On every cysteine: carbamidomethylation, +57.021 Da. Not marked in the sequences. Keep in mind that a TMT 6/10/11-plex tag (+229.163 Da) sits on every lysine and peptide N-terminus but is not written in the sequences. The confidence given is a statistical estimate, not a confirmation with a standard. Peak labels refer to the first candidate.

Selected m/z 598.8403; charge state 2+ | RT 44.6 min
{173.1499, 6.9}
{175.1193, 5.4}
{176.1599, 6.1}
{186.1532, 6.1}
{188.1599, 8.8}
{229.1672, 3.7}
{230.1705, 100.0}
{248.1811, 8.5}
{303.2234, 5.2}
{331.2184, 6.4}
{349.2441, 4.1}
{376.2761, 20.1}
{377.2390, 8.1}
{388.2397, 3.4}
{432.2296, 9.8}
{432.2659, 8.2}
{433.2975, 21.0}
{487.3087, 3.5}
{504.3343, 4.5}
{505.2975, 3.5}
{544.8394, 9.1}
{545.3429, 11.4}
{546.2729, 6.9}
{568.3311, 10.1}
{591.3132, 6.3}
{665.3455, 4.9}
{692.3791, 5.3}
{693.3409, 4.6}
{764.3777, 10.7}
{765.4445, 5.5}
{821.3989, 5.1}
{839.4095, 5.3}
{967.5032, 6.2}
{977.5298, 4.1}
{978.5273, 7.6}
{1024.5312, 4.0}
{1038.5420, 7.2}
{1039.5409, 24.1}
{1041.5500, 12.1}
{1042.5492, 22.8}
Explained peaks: 376.2761 -> y1 +K | 433.2975 -> y2 +G | 692.3791 -> y5 +GSD | 377.2390 -> b1 +F | 505.2975 -> b2 +Q | 764.3777 -> b5 +GSD | 821.3989 -> b6 +G | 349.2441 -> a1 | 230.1705 -> intact tag
Potential peptides:
* FQGSDGK (high)
Mods: only the fixed ones
Chemical formula: C47[13C]8H87N11[15N]2O16
Theoretical neutral mass: 1195.6603 Da
Precursor mass error: +4.8 ppm
Explained intensity: 43%
Cleavages seen: 4 of 6
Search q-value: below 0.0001
Measured neutral mass: 1195.666 Da

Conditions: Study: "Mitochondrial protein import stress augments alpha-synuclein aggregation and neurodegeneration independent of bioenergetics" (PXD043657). Species sampled: Mus musculus. Triton X-100 insoluble spinal cord fraction, EasyPep trypsin/Lys-C digestion, TMT labelling, pooled, high-pH reversed-phase fractionation into 8 fractions, 135 min nanoLC gradient, Orbitrap Fusion Lumos, MS2 at 50k resolution. Recorded for this sample: material: spinal cord, Triton X-100 insoluble fraction; extract: 0.5% Triton X-100 insoluble fraction. The peptides come from proteins digested with trypsin. Spectra were acquired on Orbitrap Fusion Lumos.